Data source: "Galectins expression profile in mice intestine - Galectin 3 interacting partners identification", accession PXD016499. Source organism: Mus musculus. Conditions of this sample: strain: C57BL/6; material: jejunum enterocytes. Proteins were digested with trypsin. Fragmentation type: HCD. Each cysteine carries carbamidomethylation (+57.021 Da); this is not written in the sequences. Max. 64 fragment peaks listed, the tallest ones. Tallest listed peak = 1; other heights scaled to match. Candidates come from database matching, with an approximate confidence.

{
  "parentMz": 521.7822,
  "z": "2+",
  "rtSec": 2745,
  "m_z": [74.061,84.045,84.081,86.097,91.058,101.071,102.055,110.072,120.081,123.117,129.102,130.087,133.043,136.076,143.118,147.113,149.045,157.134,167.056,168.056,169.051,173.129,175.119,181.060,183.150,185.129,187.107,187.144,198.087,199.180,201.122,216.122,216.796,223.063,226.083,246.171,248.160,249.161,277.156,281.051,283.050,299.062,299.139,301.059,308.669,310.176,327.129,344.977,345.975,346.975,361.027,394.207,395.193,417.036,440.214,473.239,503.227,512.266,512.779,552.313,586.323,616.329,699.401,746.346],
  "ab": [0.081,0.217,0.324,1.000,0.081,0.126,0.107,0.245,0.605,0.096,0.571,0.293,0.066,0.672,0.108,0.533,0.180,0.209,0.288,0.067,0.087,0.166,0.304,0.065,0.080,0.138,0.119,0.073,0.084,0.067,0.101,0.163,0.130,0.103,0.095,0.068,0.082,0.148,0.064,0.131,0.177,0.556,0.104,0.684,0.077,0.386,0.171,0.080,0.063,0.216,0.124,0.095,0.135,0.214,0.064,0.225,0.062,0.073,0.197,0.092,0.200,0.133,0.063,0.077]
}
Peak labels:
147.113  y1 +K
310.176  y2 +Y
473.239  y3 +Y
586.323  y4 +L
699.401  y5 +L
129.102  y1-18
130.087  y1-17
226.083  b2-17
327.129  b3-17
440.214  b4-17
552.313  b5-18
101.071  a1
512.779  precursor-18^2
74.061  immonium T
84.045  immonium Q-17
84.081  immonium K-17
86.097  immonium L/I
136.076  immonium Y
Proposed peptide: QNTLLYYK [near certain]
Calculated mass: 1041.5495 Da
Error: +0.3 ppm
Explained intensity: 43%
Bonds covered: 5 of 7
Protein match: Pleckstrin-2 (Plek2, Q9WV52)
Species: Mus musculus
Precursor neutral mass: 1041.550 Da
Stretches of unproven order: Q1-T3